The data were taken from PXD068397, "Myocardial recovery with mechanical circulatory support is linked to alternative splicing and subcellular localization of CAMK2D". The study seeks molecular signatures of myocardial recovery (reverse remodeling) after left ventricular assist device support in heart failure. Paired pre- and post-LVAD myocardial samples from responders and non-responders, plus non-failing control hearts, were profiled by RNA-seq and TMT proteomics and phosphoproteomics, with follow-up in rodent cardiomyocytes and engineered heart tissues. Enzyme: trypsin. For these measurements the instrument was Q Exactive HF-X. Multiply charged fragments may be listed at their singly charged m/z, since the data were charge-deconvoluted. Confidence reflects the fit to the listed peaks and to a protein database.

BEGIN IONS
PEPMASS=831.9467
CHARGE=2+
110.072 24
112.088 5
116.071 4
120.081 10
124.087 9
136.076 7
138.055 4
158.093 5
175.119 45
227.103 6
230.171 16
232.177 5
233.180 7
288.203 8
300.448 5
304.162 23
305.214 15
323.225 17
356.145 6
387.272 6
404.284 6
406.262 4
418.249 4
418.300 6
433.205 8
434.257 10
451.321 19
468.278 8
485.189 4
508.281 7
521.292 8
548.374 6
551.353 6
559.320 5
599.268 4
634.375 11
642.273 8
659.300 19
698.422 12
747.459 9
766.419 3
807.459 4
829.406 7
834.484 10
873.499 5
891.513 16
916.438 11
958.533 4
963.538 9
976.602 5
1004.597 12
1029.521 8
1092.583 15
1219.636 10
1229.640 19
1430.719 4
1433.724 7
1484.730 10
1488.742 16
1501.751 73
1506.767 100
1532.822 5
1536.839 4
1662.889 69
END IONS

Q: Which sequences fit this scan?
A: [TMTpro]-ESLLSGIPEEQ[Deamidated]R - near certain, 99%

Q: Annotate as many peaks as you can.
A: 1662.889 = parent, 175.119 = y1, 304.162 = y2, 659.300 = y5, 1229.640 = y11, 891.513 = b6, 305.214 = intact tag, 1004.597 = b7, 634.375 = b3, 916.438 = y8, 434.257 = b1, 834.484 = b5, 747.459 = b4, 1029.521 = y9, 642.273 = y5-17, 521.292 = b2, 433.205 = y3, 829.406 = y7, 356.145 = int. PEE, 873.499 = b6-18, 158.093 = y1-17, 112.088 = immonium R-17, 976.602 = a7, 485.189 = int. PEEQ[Deamidated], 406.262 = a1

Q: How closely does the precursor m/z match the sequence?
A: Referenced to the computed m/z of 831.9471, the error is -0.5 ppm.

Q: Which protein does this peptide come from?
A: Titin (TTN, Q8WZ42), residues 4064 to 4075.

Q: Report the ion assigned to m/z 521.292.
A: m/z 521.292 is assigned as b2, that is, the first 2 residues (ES), charge 1+.